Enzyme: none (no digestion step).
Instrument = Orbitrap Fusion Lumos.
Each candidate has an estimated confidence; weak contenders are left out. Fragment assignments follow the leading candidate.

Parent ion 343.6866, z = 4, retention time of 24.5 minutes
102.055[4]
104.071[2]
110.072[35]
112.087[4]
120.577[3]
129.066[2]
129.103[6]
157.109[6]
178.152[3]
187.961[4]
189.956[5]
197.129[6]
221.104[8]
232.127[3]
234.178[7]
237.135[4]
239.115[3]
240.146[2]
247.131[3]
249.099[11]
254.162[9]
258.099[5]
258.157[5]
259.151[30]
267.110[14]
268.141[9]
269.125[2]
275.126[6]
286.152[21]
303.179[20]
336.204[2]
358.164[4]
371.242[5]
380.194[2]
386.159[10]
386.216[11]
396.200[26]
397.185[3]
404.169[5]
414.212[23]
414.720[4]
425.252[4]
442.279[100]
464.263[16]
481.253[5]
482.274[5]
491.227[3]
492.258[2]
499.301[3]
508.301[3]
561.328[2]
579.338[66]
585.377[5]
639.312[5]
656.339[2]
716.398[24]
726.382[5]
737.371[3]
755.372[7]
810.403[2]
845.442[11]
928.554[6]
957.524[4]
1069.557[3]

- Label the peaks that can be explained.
  442.279	y4
579.338	y5
716.398	y6
845.442	y7
286.152	b2
414.212	b3
656.339	b5
425.252	y4-NH3
1069.557	y9-NH3
268.141	b2-H2O
269.125	b2-NH3
396.200	b3-H2O
397.185	b3-NH3
639.312	b5-NH3
258.157	a2
386.216	a3
239.115	internal EH-CO
247.131	internal HH-CO
249.099	internal EH-H2O
254.162	internal PR
267.110	internal EH
275.126	internal HH
380.194	internal IEH
386.159	internal EHH-H2O
404.169	internal EHH
102.055	imm(E)
110.072	imm(H)
112.087	imm(R-NH3)

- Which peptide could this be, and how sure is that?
  REQIEHHPRVA
Probability correct: 99%

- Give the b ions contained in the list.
  b2, b3 and b5.

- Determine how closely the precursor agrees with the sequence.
  m/z (calc) = 343.6865; error = +0.4 ppm.